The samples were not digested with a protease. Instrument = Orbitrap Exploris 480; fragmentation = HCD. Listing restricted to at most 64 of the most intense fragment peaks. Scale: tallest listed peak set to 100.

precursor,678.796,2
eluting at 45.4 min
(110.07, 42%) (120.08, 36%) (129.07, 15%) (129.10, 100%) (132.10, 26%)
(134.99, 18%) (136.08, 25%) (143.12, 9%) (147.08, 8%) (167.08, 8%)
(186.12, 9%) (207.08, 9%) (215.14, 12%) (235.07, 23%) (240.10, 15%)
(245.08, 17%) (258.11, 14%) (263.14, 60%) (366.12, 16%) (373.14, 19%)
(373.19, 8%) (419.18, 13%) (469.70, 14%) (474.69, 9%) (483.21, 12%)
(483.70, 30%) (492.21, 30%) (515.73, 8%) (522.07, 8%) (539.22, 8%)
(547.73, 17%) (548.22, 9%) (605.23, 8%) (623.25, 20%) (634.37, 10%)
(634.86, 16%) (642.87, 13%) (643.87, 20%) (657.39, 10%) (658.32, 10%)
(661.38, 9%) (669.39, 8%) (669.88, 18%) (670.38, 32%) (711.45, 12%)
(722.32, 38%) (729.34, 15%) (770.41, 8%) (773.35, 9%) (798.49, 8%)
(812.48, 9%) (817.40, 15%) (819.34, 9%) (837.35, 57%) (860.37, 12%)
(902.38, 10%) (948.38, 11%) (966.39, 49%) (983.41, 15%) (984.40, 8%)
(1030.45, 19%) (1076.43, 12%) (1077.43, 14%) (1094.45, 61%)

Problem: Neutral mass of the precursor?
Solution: Mass (neutral) 1355.577 Da, computed as (m/z − 1.00728) × 2.

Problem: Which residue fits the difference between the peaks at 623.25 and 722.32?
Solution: It works out to 99.07, which fits valine (V) (residue mass 99.07).

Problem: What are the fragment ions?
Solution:
y1 132.10
a2 207.08
b2 235.07
int(EQ-H2O) 240.10
int(DE) 245.08
int(EQ) 258.11
y2 263.14
b3 366.12
int(DEQ) 373.14
y3-H2O 373.19
b7 2+ 419.18
b8-H2O 2+ 474.69
b8 2+ 483.70
b9-NH3 2+ 539.22
b9 2+ 547.73
b5 623.25
b6-CH4SO 658.32
b6 722.32
b7-CH4SO 773.35
b7-H2O 819.34
b7 837.35
b8-H2O 948.38
b8 966.39
b9-CH4SO 1030.45
b9-H2O 1076.43
b9-NH3 1077.43
b9 1094.45

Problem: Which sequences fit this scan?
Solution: M(+15.99)SMKEVDEQML (0.95)

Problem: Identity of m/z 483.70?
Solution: The peak at m/z 483.70 comes from b8 2+, that is, the first 8 residues (MSMKEVDE), charge 2+.

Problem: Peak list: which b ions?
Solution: b2, b3, b5, b6, b7, b8 and b9.